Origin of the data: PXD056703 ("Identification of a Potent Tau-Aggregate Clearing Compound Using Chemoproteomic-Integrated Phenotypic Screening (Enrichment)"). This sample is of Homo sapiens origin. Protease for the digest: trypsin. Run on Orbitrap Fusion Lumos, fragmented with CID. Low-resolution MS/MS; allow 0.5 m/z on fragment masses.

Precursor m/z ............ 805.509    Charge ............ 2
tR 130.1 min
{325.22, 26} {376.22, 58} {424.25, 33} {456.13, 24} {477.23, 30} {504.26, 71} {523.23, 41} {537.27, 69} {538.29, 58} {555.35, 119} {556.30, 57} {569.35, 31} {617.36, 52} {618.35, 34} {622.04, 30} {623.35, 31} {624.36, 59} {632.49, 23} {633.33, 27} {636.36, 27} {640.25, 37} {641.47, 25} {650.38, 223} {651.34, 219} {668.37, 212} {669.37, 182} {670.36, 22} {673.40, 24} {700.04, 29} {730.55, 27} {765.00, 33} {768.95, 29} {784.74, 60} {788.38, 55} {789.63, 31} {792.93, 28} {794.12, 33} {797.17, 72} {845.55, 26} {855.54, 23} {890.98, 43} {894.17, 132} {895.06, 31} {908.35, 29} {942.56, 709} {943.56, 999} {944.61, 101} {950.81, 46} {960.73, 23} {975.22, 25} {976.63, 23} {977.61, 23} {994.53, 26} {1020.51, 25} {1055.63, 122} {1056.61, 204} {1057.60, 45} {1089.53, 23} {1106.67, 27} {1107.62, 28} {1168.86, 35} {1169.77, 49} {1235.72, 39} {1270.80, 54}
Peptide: VLGATLLPDLIQK(tmt) (99%)
Molecular formula: C72[13C]4H133N16[15N]O20
Calculated mass: 1609.0017 Da
Explained intensity: 35%
Cleavages seen: 7 of 12
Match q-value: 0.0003
From protein: Puromycin-sensitive aminopeptidase (NPEPPS, P55786)
Position in protein: 782-794
Residues the ladder does not order: V1-L6
What each peak is:
* 376.22 = y1
* 504.26 = y2
* 617.36 = y3
* 730.55 = y4
* 845.55 = y5
* 942.56 = y6
* 1055.63 = y7
* 555.35 = b6
* 668.37 = b7
* 1106.67 = b11
* 424.25 = b5-H2O
* 537.27 = b6-H2O
* 650.38 = b7-H2O
* 556.30 = b6 isotope